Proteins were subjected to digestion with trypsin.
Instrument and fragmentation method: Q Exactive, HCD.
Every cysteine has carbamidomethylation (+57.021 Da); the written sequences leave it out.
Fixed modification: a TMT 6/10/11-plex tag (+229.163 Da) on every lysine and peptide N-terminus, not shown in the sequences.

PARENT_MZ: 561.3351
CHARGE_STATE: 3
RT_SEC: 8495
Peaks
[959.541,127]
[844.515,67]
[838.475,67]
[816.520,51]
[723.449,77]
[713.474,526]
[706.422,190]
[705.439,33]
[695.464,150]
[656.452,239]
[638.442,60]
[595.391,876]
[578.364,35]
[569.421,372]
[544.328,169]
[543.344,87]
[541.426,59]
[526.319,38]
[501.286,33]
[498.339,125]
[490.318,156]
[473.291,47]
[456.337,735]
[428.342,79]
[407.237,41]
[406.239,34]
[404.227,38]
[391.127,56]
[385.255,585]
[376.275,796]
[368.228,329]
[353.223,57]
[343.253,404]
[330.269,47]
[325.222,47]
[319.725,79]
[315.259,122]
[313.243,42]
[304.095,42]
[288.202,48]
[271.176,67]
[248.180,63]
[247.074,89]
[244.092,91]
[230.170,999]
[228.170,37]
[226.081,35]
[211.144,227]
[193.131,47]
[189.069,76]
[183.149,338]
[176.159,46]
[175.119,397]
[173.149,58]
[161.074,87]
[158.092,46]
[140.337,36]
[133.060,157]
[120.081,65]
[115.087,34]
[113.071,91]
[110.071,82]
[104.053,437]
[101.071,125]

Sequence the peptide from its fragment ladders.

The precursor ion (m/z 561.3351, charge 3+) has a neutral mass of 1680.983 Da.

y-ion ladder, read starting at the C-terminus, from H2O plus a proton (19.018):
y1 175.119: +156.101 = R
y2 288.202: +113.083 = L/I
y3 385.255: +97.053 = P
y4 498.339: +113.084 = L/I
y5 595.391: +97.052 = P
y6 723.449: +128.058 = Q
y7 838.475: +115.026 = D
MH+ exceeds the last y ion by 843.52, corresponding to a gap that this step does not resolve

b series read N-terminus first; origin at a proton (1.007):
b1 343.253: +342.246 = L/I with the terminal +229.16
b2 456.337: +113.084 = L/I
b3 569.421: +113.084 = L/I
b4 656.452: +87.031 = S
b5 713.474: +57.022 = G
b6 844.515: +131.041 = M
b7 959.541: +115.026 = D

The sequence assigned to this spectrum is LLISGMDQPLPLR, and its computed mass is 1680.980 Da. Telling L from I takes more than these masses.

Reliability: 0.99
Annotation: imm(Q) 101.071, imm(M) 104.053, y1-NH3 158.092, int GM-CO 161.074, y1 175.119, int PL-CO 183.149, int GM 189.069, y3²⁺ 193.131, int PL 211.144, tag ion 230.170, int DQ 244.092, int MD 247.074, y2-NH3 271.176, y2 288.202, int GMD 304.095, a1 315.259, b1 343.253, y3-NH3 368.228, y3 385.255, int SGMD 391.127, a2 428.342, b2 456.337, y4 498.339, a3 541.426, b3 569.421, y5-NH3 578.364, y5 595.391, b4-H2O 638.442, b4 656.452, b5-H2O 695.464, y6-NH3 706.422, b5 713.474, y6 723.449, a6 816.520, y7 838.475, b6 844.515, b7 959.541